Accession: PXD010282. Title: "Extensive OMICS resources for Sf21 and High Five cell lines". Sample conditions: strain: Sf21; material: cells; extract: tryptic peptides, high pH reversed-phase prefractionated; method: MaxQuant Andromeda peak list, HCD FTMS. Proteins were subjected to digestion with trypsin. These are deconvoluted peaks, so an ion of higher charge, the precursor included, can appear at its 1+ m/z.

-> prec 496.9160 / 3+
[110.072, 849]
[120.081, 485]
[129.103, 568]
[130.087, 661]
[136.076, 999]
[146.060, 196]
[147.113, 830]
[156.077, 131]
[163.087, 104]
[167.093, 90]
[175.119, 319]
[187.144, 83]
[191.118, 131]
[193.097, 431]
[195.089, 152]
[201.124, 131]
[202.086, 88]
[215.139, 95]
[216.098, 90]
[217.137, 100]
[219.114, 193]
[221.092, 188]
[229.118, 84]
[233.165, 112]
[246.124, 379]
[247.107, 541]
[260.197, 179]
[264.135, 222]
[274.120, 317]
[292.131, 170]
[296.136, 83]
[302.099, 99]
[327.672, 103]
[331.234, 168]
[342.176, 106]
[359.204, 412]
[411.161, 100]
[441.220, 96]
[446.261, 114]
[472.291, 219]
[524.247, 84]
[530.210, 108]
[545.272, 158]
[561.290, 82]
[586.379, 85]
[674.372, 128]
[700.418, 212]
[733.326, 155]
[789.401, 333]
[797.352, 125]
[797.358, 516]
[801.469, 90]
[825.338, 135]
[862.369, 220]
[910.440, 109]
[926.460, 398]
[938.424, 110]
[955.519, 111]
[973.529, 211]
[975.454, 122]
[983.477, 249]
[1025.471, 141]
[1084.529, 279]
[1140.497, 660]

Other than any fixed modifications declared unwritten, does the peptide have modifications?
None to report.

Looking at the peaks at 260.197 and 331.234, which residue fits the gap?
The residue matching the gap of 71.037 is alanine (A), residue mass 71.037.

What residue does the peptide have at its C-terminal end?
Lysine [K].

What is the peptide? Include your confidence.
- QYLTGHDIDDAIK (99%)

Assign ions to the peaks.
[(110.072, "immonium H"), (129.103, "y1-H2O"), (130.087, "y1-NH3"), (136.076, "immonium Y"), (147.113, "y1"), (167.093, "internal GH-CO"), (187.144, "internal LT-CO"), (195.089, "internal GH"), (201.124, "internal DI-CO"), (215.139, "internal LT"), (229.118, "internal DI"), (260.197, "y2"), (264.135, "a2"), (274.120, "b2-H2O"), (292.131, "b2"), (296.136, "internal TGH"), (302.099, "internal DDA"), (331.234, "y3"), (411.161, "internal TGHD"), (446.261, "y4"), (545.272, "b5-H2O"), (561.290, "y5"), (674.372, "y6"), (789.401, "y7"), (797.358, "b7-H2O"), (910.440, "b8-H2O"), (926.460, "y8"), (983.477, "y9"), (1025.471, "b9-H2O"), (1084.529, "y10"), (1140.497, "b10-H2O")]